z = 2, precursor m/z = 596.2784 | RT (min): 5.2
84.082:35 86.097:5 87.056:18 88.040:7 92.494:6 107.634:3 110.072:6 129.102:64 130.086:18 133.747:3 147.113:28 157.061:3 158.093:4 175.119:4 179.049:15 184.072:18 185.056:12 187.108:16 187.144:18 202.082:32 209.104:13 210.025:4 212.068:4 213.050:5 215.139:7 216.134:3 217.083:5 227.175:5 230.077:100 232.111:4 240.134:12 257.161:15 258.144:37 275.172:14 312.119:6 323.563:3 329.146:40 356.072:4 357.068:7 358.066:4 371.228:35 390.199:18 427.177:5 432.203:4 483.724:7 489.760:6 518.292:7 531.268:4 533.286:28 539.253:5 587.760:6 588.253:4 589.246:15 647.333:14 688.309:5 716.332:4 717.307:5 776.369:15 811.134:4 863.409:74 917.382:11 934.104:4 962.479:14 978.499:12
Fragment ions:
| m/z | ion |
|---|---|
| 84.082 | imm(K-NH3) |
| 87.056 | a1 |
| 88.040 | imm(D) |
| 129.102 | y1-H2O |
| 130.086 | y1-NH3 |
| 147.113 | y1 |
| 187.108 | internal-VS |
| 202.082 | a2 |
| 212.068 | b2-H2O |
| 213.050 | b2-NH3 |
| 217.083 | internal-SE |
| 230.077 | b2 |
| 257.161 | y2-H2O |
| 258.144 | y2-NH3 |
| 275.172 | y2 |
| 312.119 | b3-NH3 |
| 329.146 | b3 |
| 390.199 | y3 |
| 432.203 | y7++ |
| 518.292 | y4 |
| 539.253 | y9++ |
| 587.760 | precursor-NH3++ |
| 647.333 | y5 |
| 776.369 | y6 |
| 863.409 | y7 |
| 917.382 | b8 |
| 962.479 | y8 |
Rank 1: NDVSEEKDQK, near certain, 99%
Modified residues: none
Chemical formula: C47H78N14O22
Intensity explained: 67%
Cleavages seen: 9 of 9
Organism: Homo sapiens

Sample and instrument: The sample was sourced from Homo sapiens. Proteins were proteolysed with trypsin. Note that fragmentation was by HCD.